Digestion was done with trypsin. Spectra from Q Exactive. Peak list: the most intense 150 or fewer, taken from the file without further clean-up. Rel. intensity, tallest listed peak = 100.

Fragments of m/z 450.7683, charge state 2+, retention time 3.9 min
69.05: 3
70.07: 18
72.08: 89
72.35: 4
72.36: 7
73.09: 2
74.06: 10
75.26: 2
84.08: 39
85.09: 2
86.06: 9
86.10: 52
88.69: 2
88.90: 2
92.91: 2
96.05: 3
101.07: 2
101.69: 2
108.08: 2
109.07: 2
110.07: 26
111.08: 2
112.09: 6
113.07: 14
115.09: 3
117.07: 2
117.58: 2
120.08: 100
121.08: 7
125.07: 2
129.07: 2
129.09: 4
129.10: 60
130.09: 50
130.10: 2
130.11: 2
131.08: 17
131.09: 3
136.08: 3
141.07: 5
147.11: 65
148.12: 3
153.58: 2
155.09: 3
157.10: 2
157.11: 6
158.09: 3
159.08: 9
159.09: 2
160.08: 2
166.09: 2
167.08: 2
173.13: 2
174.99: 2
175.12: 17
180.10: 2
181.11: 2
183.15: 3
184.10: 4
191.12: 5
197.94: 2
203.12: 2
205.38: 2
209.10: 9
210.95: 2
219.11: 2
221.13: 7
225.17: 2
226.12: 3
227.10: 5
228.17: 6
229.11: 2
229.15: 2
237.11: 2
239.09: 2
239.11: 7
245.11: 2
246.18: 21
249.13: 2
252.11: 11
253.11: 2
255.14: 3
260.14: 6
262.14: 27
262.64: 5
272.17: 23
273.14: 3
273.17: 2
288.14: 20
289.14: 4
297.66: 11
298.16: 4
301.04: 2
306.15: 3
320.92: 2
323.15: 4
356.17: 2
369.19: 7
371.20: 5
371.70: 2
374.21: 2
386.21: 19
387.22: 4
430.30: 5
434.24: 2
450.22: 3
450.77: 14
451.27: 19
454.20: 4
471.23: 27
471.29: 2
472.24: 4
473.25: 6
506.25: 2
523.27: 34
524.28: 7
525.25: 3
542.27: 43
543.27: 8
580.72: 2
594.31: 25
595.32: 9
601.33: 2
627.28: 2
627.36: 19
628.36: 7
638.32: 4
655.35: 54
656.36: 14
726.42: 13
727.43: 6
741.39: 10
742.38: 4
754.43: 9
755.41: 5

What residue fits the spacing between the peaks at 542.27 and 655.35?
For a gap of 113.08, the match is leucine or isoleucine (L/I), with residue mass 113.08.

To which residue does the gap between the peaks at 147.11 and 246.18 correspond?
The peaks are 99.07 apart, matching valine (V) with residue mass 99.07.

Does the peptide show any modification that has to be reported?
Negative.

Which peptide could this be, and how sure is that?
RQADALVK (confidence 0.90)

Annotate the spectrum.
147.11 y1 +K, 246.18 y2 +V, 430.30 y4 +AL, 471.23 b4, 542.27 b5 +A, 655.35 b6 +L, 754.43 b7 +V, 129.10 y1-H2O, 130.09 y1-NH3, 228.17 y2-H2O, 229.15 y2-NH3, 726.42 y7-H2O, 454.20 b4-NH3, 525.25 b5-NH3, 638.32 b6-NH3, 627.36 a6, 450.77 precursor(2+), 371.20 int. ADAL, 72.08 immonium V, 84.08 immonium K-NH3, 86.10 immonium L/I, 101.07 immonium Q, 112.09 immonium R-NH3, 73.09 immonium V M+1, 85.09 immonium K-NH3 M+1, 130.11 y1-H2O M+1, 148.12 y1 M+1, 472.24 b4 M+1, 543.27 b5 M+1, 656.36 b6 M+1, 727.43 y7-H2O M+1

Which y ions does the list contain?
y1, y2 and y4.